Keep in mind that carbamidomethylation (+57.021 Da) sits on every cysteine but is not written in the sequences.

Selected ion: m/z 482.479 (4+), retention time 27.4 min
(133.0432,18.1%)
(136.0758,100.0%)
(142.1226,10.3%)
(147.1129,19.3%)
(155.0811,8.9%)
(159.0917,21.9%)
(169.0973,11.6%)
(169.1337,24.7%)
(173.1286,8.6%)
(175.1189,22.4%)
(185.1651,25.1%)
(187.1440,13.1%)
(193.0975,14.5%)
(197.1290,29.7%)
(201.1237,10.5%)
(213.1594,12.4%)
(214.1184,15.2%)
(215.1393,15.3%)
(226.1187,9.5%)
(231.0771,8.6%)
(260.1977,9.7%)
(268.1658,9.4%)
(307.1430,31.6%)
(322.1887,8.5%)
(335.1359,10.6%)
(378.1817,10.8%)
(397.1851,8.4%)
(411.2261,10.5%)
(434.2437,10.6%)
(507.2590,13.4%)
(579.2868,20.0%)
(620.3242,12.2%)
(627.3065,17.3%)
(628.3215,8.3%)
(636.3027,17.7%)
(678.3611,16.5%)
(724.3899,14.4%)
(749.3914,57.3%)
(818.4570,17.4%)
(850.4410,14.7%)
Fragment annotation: 147.1129 -> y1, 307.1430 -> y2, 378.1817 -> y3, 628.3215 -> y5, 335.1359 -> b3, 268.1658 -> int APV, 322.1887 -> int AHI, 133.0432 -> C(cam) immonium, 136.0758 -> Y immonium
Putative peptide: NGYAPVLDCHTAHIACK (prob. 0.90)
Formula: C82H127N25O25S2
Intensity explained: 30%
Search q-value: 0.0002
Stretches of unproven order: N1-Y3, A4-A12, H13-I14

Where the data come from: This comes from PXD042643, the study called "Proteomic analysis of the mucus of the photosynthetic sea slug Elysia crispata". The sample was sourced from Elysia crispata. Digested with trypsin. Instrument: Q Exactive (fragmentation by HCD).